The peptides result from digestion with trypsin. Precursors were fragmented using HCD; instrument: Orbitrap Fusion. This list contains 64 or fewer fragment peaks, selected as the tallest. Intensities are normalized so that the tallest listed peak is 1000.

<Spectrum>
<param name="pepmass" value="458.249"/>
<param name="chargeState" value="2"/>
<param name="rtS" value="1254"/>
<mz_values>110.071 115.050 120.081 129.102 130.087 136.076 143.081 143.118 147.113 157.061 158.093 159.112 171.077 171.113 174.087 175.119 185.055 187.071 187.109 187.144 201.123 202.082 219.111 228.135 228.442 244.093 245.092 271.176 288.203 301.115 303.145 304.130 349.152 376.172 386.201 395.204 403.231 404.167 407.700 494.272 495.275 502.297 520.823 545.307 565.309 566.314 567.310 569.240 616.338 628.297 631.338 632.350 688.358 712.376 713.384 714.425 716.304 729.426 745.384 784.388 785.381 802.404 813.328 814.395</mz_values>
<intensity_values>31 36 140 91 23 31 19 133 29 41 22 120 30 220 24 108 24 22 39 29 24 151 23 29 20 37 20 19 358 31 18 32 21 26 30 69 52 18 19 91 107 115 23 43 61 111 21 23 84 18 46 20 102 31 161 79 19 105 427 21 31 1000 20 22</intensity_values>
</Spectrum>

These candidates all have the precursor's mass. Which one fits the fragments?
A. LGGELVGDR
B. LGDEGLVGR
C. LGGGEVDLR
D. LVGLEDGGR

It is C, LGGGEVDLR. b and y ions matched to peaks: 6 for A, 4 for B, 11 for C and 2 for D.

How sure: 99%
Assignments:
mz,ion
115.050,int(GG)
143.118,a2
158.093,y1-NH3
171.113,b2
175.119,y1
187.071,int(GE)
228.135,b3
244.093,int(GGE)
271.176,y2-NH3
288.203,y2
301.115,int(GGGE)
386.201,y3-NH3
403.231,y3
502.297,y4
628.297,b7
631.338,y5
688.358,y6
745.384,y7
784.388,y8-H2O
785.381,y8-NH3
802.404,y8